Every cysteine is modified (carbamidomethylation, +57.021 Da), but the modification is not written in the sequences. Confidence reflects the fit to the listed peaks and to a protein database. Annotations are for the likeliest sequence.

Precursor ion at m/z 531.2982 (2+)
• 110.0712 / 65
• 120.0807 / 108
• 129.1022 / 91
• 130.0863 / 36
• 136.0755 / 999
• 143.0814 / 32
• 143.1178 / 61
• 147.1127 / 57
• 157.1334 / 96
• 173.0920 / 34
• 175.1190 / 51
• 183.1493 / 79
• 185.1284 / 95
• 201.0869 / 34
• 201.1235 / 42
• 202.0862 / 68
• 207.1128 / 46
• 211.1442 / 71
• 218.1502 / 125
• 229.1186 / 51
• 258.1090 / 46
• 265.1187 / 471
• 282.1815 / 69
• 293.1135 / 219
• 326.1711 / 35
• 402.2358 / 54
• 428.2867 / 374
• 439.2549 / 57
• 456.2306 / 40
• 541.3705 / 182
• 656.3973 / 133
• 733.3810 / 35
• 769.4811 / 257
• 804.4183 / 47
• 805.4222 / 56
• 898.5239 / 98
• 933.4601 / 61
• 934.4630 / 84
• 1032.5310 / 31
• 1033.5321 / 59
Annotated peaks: 129.1022 y1-H2O | 130.0863 y1-NH3 | 136.0755 Y immonium | 147.1127 y1 | 157.1334 int(IA-CO) | 183.1493 int(LP-CO) | 185.1284 int(IA) | 201.1235 y2-NH3 | 211.1442 int(LP) | 218.1502 y2 | 229.1186 int(LD) | 265.1187 a2 | 282.1815 int(PIA) | 293.1135 b2 | 326.1711 int(DLP) | 428.2867 y4 | 439.2549 int(LDLP) | 541.3705 y5 | 656.3973 y6 | 769.4811 y7 | 898.5239 y8
Possible identities:
1. YELDLPIAK | confident, 99%
PTMs: none
Elemental formula: C50H80N10O15
Error: +1.3 ppm
Backbone bonds with an ion: 7 of 8
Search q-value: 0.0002
Specificity: one end was not made by the enzyme
Residues the ladder does not order: P6-I7

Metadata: The proteins had been digested by trypsin. Setup: Orbitrap Exploris 480, HCD.